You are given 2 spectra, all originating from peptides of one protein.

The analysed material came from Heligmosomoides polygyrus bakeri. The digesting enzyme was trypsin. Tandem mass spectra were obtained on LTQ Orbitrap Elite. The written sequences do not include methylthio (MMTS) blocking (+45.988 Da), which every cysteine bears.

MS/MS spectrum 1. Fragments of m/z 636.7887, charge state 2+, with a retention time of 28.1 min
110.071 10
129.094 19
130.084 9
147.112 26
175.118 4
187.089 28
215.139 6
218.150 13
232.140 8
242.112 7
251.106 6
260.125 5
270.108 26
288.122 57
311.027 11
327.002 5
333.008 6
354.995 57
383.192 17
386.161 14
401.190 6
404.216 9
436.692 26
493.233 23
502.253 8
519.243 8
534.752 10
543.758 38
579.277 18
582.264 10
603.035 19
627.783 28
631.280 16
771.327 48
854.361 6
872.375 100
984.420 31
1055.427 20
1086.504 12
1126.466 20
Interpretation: DATITHDDDAAK
Estimated confidence: firm
Also possible: none in contention
Peak assignments: 110.071 is immonium H | 130.084 is y1-NH3+ | 147.112 is y1+ | 215.139 is int. TI | 218.150 is y2+ | 260.125 is a3+ | 270.108 is b3-H2O+ | 288.122 is b3+ | 383.192 is b4-H2O+ | 386.161 is y7++ | 404.216 is y4+ | 436.692 is y8++ | 493.233 is y9++ | 502.253 is b5+ | 519.243 is y5+ | 534.752 is y10-H2O++ | 543.758 is y10++ | 579.277 is y11++ | 627.783 is parent-H2O++ | 771.327 is y7+ | 854.361 is y8-H2O+ | 872.375 is y8+ | 1055.427 is b10+ | 1086.504 is y10+ | 1126.466 is b11+

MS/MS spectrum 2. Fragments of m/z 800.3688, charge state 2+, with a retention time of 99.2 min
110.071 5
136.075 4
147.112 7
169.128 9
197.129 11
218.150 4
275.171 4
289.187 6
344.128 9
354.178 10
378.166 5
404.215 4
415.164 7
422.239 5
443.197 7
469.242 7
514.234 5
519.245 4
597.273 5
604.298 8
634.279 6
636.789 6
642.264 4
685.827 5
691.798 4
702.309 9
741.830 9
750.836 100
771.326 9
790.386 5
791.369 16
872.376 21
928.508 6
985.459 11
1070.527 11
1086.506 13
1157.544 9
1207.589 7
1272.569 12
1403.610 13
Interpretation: VPMDATITHDDDAAK
Estimated confidence: firm
Also possible: none in contention
Peak assignments: 110.071 is immonium H | 147.112 is y1+ | 197.129 is b2+ | 218.150 is y2+ | 289.187 is y3+ | 344.128 is int. PMD | 404.215 is y4+ | 415.164 is int. PMDA | 443.197 is b4+ | 514.234 is b5+ | 519.245 is y5+ | 597.273 is b6-H2O+ | 636.789 is y12++ | 691.798 is b13++ | 702.309 is y13++ | 741.830 is y14-H2O++ | 750.836 is y14++ | 771.326 is y7+ | 791.369 is parent-H2O++ | 872.376 is y8+ | 985.459 is y9+ | 1086.506 is y10+ | 1157.544 is y11+ | 1272.569 is y12+ | 1403.610 is y13+

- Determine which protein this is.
  Venom allergen/ancylostoma secreted protein-like 7 isoform 3 (G4XWX6).

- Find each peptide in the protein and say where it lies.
  VPMDATITHDDDAAK (112-126), DATITHDDDAAK (115-126).

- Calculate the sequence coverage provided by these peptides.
  15/235 residues (6%).